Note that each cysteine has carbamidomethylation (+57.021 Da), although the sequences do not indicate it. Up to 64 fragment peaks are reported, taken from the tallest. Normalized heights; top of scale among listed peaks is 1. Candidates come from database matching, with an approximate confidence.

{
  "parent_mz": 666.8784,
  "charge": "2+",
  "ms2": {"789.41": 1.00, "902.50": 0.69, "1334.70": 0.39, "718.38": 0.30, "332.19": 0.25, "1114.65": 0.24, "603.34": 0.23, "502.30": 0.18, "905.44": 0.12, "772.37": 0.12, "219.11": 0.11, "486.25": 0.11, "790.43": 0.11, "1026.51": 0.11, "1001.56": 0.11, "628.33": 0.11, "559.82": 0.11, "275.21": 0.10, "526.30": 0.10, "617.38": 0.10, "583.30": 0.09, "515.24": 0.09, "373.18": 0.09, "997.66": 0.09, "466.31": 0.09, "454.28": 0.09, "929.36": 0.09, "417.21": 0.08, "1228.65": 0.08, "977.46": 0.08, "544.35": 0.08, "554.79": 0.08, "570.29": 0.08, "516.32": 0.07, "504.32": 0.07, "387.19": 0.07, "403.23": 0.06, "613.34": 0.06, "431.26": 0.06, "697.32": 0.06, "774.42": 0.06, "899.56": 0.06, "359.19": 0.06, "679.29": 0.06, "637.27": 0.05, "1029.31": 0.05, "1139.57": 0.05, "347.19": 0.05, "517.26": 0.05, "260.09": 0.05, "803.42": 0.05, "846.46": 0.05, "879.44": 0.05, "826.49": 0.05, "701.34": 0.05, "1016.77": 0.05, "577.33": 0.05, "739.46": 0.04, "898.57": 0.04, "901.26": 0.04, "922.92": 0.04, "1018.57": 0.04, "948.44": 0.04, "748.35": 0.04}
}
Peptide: AFLVIADSLQQK
Conf.: very strong
Formula: C61H101N15O18; Error: -2.0 ppm; Bonds covered: 8 of 11; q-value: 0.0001; Protein: Protein furry homolog (FRY, Q5TBA9); Precursor neutral mass: 1331.742 Da; Order not shown by the fragments: A1-F2, Q10-K12
Annotated peaks: [(789.41, "y7"), (902.50, "y8"), (718.38, "y6"), (332.19, "b3"), (1114.65, "y10"), (603.34, "y5"), (772.37, "y7-17"), (219.11, "b2"), (1001.56, "y9"), (544.35, "b5"), (516.32, "y4"), (387.19, "int. IADS"), (403.23, "y3"), (431.26, "b4"), (701.34, "y6-17")]

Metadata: The sample was taken from Homo sapiens. Tissue ground in liquid nitrogen, lysed in Triton X-100 buffer with protease inhibitors, acetone precipitated, trypsin digested, reduced and alkylated, desalted on Strata X SPE; Khib peptide enrichment for the modification analysis; timsTOF Pro LC-MS/MS. Proteins were proteolysed with trypsin. Instrument for these spectra: timsTOF Pro. Fragments with a clear isotope pattern were recalculated as singly charged ions.